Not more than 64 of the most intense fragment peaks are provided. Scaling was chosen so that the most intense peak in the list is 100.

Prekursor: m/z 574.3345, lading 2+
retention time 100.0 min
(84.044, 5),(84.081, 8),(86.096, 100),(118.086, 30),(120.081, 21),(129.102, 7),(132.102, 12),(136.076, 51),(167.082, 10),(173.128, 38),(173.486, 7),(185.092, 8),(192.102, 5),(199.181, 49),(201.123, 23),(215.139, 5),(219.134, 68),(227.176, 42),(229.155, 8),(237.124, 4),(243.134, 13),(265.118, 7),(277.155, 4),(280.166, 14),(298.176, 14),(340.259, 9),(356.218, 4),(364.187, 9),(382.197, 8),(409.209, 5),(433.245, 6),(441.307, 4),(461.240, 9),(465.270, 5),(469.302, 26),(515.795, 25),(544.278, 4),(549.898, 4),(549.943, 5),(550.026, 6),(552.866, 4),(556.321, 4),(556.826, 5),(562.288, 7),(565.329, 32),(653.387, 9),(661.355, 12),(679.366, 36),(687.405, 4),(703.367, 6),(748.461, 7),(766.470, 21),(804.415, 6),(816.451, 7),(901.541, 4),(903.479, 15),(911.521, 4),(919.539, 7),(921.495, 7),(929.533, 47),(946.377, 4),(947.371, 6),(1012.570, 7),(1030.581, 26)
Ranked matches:
* LILEPSLYTV, probability 0.99
Explained intensity: 77%
Cleavages seen: 7 of 9
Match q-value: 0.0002
Protein: Coatomer subunit zeta-1 (COPZ1, P61923)
Location: 4-13
Precursor neutral mass: 1146.654 Da
Order not shown by the fragments: P5-S6
Marked peaks: {"84.044": "imm(E-H2O)", "86.096": "imm(L/I)", "118.086": "y1", "136.076": "imm(Y)", "167.082": "int. PS-H2O", "185.092": "int. PS", "199.181": "a2", "201.123": "y2-H2O", "215.139": "int. LE-CO", "219.134": "y2", "227.176": "b2", "237.124": "int. YT-CO", "243.134": "int. LE", "265.118": "int. YT", "277.155": "int. LY", "280.166": "int. PSL-H2O", "298.176": "int. PSL", "340.259": "b3", "356.218": "int. ILE", "364.187": "y3-H2O", "382.197": "y3", "441.307": "a4", "461.240": "int. PSLY", "469.302": "b4", "562.288": "int. PSLYT", "565.329": "prec-H2O++", "653.387": "b6", "661.355": "y6-H2O", "679.366": "y6", "748.461": "b7-H2O", "766.470": "b7", "901.541": "a8", "903.479": "y8-H2O", "911.521": "b8-H2O", "921.495": "y8", "929.533": "b8", "1012.570": "b9-H2O", "1030.581": "b9"}

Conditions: The sample derives from Homo sapiens. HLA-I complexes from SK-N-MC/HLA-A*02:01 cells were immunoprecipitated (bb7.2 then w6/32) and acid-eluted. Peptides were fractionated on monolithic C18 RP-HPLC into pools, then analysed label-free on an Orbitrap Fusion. Recorded for this sample: run type: fraction series; strain: SK-N-MC expressing HLA-A*02:01; material: cells; health: Ewing sarcoma; treatment: interferon gamma; dose: 100 IU/mL; time: 24 h; extract: HLA class I peptides (bb7.2 immunoprecipitation); fraction: 1. Enzyme field: none; sample not digested. Spectra were recorded on Orbitrap Fusion using HCD fragmentation.